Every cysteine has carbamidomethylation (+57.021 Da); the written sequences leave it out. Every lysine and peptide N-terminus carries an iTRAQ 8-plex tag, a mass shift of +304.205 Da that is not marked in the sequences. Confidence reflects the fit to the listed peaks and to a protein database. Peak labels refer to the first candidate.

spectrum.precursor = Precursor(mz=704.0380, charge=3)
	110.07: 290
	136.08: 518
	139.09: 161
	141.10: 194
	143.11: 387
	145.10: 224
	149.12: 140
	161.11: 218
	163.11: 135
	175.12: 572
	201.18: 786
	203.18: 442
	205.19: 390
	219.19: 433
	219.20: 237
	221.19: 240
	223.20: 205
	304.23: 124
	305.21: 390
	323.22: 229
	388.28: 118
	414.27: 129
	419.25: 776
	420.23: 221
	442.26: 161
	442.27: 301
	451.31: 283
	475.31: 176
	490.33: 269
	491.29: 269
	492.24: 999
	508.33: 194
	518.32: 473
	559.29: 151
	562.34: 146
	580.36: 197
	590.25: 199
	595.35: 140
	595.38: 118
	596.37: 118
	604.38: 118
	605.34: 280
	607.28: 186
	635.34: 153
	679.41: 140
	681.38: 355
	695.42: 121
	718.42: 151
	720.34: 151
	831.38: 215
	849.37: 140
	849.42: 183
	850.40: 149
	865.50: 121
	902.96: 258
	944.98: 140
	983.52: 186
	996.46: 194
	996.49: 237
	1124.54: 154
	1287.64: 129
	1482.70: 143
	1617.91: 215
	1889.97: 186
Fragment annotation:
| m/z | ion |
|---|---|
| 451.31 | y1 |
| 508.33 | y2 |
| 595.38 | y3 |
| 442.27 | b1 |
| 605.34 | b2 |
| 718.42 | b3 |
| 865.50 | b4 |
| 490.33 | y2-H2O |
| 414.27 | a1 |
| 110.07 | imm H |
| 136.08 | imm Y |
| 305.21 | whole tag |
Potential peptides:
- HYLFYDGESVSGK [high]
Molecular formula: C83[13C]14H144N22[15N]2O28
Calculated monoisotopic mass: 2109.0992 Da
Explained intensity: 19%
Cleavages seen: 7 of 12
Source protein: VPS26, retromer complex component A (VPS26A, A0ABI7Y685)
Residues: 72-84
Taxon: Felis catus
Neutral mass: 2109.092 Da
Order not shown by the fragments: Y5-V10

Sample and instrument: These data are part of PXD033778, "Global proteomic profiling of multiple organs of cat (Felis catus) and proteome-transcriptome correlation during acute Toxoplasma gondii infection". Sample organism: Felis catus. Recorded for this sample: time: 7 days post-infection. The proteins underwent trypsin digestion. Tandem mass spectra were obtained on TripleTOF 5600.